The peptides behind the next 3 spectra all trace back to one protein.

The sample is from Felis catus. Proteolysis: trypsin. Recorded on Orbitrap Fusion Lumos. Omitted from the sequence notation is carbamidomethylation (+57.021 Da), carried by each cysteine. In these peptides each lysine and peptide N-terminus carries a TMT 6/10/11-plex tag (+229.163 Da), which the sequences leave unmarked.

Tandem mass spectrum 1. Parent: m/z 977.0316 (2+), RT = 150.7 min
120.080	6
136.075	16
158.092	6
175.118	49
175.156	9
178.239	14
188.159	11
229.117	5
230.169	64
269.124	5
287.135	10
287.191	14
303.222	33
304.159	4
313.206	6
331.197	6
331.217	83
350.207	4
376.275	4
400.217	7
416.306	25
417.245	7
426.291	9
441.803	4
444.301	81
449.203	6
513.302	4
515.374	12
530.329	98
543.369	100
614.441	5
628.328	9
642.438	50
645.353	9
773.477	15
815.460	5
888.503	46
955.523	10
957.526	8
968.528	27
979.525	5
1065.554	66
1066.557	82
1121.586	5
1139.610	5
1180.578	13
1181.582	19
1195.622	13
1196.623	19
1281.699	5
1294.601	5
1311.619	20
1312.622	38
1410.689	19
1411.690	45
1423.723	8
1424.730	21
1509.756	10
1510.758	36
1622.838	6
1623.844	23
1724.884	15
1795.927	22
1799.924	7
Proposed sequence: TIVVMDSYGIDLLER - 99%
Annotated peaks: 136.075 is imm. Y, 158.092 is y(1)-NH3, 175.118 is y(1), 229.117 is int ID, 230.169 is cleaved tag, 287.135 is y(2)-NH3, 303.222 is a(1), 304.159 is y(2), 331.217 is b(1), 400.217 is y(3)-NH3, 416.306 is a(2), 417.245 is y(3), 426.291 is b(2)-H2O, 444.301 is b(2), 449.203 is int YGID, 513.302 is y(4)-NH3, 515.374 is a(3), 530.329 is y(4), 543.369 is b(3), 614.441 is a(4), 628.328 is y(5)-NH3, 642.438 is b(4), 645.353 is y(5), 773.477 is b(5), 815.460 is y(7), 888.503 is b(6), 957.526 is b(7)-H2O, 1065.554 is y(9), 1066.557 is y(9) M+1, 1180.578 is y(10), 1181.582 is y(10) M+1, 1195.622 is b(9), 1294.601 is y(11)-NH3, 1311.619 is y(11), 1410.689 is y(12), 1423.723 is b(11), 1509.756 is y(13), 1622.838 is y(14)

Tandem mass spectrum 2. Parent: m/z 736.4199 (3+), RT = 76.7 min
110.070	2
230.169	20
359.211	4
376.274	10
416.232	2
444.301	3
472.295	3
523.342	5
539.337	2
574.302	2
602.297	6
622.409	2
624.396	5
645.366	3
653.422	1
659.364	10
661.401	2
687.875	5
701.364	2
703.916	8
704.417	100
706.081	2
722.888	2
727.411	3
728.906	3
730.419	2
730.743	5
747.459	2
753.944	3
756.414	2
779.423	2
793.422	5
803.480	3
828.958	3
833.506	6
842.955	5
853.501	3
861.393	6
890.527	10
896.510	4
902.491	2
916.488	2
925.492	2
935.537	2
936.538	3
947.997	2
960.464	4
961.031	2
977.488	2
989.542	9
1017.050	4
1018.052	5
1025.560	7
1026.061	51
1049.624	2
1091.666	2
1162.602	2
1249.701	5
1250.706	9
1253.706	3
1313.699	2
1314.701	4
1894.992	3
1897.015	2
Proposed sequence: GEGEVCVKGPNVFK - 99%
Annotated peaks: 230.169 is cleaved tag, 376.274 is y(1), 416.232 is b(2), 523.342 is y(2), 574.302 is a(4), 602.297 is b(4), 622.409 is y(3), 624.396 is y(7)^2+, 659.364 is b(8)^2+, 687.875 is b(9)^2+, 701.364 is b(5), 730.419 is prec-H2O^3+, 730.743 is prec-NH3^3+, 753.944 is y(9)^2+, 793.422 is b(11)^2+, 803.480 is y(10)^2+, 833.506 is y(5), 842.955 is b(12)^2+, 861.393 is b(6), 890.527 is y(6), 896.510 is y(12)^2+, 916.488 is b(13)^2+, 960.464 is b(7), 961.031 is y(13)^2+

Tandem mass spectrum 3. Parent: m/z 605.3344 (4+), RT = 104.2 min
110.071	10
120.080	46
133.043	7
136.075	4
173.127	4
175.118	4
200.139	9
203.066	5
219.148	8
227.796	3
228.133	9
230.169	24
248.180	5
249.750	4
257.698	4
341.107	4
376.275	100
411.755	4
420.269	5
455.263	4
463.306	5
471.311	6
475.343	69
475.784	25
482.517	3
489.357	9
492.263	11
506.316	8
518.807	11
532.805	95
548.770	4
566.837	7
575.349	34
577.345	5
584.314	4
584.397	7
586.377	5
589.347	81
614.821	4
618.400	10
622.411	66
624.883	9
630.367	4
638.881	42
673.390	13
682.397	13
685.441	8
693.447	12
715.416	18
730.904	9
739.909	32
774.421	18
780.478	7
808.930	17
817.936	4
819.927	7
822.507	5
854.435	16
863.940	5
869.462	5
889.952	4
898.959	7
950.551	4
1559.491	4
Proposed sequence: GALITHQNIVSDCSAFVK - 99%
Annotated peaks: 110.071 is imm. H, 120.080 is imm. F, 133.043 is imm. C(cam), 200.139 is int NI-CO, 203.066 is int SD, 228.133 is int NI, 230.169 is cleaved tag, 376.275 is y(1), 411.755 is b(6)^2+, 455.263 is int QNIV, 471.311 is b(3), 475.343 is y(2), 475.784 is b(7)^2+, 532.805 is b(8)^2+, 584.397 is b(4), 589.347 is b(9)^2+, 622.411 is y(3), 630.367 is b(10)-NH3^2+, 638.881 is b(10)^2+, 673.390 is b(11)-H2O^2+, 682.397 is b(11)^2+, 685.441 is b(5), 693.447 is y(4), 730.904 is b(12)-H2O^2+, 739.909 is b(12)^2+, 780.478 is y(5), 819.927 is b(13)^2+, 822.507 is b(6), 854.435 is b(14)-H2O^2+, 889.952 is b(15)-H2O^2+, 898.959 is b(15)^2+, 950.551 is b(7)

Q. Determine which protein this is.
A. Long-chain-fatty-acid--CoA ligase (ACSL1, A0ABI7X0R7).

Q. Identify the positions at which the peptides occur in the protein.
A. TIVVMDSYGIDLLER (223-237), GALITHQNIVSDCSAFVK (285-302), GEGEVCVKGPNVFK (530-543).

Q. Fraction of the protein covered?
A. The covered part amounts to 47 of 724 residues (6%).